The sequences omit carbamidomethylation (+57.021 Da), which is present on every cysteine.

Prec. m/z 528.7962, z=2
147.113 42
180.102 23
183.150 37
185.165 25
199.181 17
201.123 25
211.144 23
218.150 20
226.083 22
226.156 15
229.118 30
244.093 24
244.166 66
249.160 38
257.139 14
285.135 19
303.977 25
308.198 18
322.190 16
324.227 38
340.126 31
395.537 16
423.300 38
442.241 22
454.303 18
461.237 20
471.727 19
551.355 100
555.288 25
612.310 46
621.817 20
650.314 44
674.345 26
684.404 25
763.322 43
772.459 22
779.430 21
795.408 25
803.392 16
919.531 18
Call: HFLQVLGDK [90%]
Formula: C49H77N13O13; Monoisotopic mass: 1055.5764 Da; Backbone bonds with an ion: 3 of 8; From protein: Microtubule-associated protein 1S (MAP1S, A6QQ70); Taxon: Bos taurus; Precursor neutral mass: 1055.578 Da; Order taken from the database: L3-D8
Peak identities:
- y1, 147.113
- y7, 772.459
- y8, 919.531
- b2, 285.135
- a2, 257.139

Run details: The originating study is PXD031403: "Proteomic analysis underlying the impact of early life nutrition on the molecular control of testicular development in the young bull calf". Source species: Bos taurus. Enzyme: trypsin. MS2 spectra: HCD, acquired on Q Exactive.